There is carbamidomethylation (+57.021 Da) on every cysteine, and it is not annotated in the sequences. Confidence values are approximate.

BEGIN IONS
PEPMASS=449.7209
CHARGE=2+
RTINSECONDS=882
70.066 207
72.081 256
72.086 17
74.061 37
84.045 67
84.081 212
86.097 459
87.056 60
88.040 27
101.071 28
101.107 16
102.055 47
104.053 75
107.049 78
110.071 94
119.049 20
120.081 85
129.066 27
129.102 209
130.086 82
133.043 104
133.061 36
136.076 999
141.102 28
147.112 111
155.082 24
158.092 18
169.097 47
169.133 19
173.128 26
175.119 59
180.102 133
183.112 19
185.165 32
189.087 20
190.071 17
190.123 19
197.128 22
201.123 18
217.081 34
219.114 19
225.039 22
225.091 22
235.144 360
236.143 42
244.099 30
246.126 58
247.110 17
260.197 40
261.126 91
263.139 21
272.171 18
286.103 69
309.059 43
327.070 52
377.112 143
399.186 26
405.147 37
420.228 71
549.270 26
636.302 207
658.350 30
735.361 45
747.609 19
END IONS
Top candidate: YVSECIK (confidence 99%)
Modifications: only the fixed ones
Explained intensity: 65%
Cleavages seen: 5 of 6
Organism: Plasmodium falciparum
Precursor neutral mass: 897.427 Da
Residues the ladder does not order: Y1-V2
Peak annotations:
- imm. V, 72.081
- imm. E-18, 84.045
- imm. K-17, 84.081
- imm. L/I, 86.097
- imm. K, 101.107
- imm. E, 102.055
- y(1)-18, 129.102
- y(1)-17, 130.086
- imm. C(cam), 133.043
- imm. Y, 136.076
- y(1), 147.112
- int SE-28, 189.087
- int SE, 217.081
- a(2), 235.144
- y(2), 260.197
- b(2), 263.139
- int SEC, 377.112
- y(3), 420.228
- y(4), 549.270
- y(5), 636.302

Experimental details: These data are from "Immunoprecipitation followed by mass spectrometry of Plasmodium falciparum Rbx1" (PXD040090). Sample: Plasmodium falciparum 3D7. Sample details: treatment: Myc-Trap immunoprecipitation; extract: anti-Myc immunoprecipitate eluate. Digestion enzyme: trypsin. The instrument was Q Exactive HF, and the fragmentation method was HCD.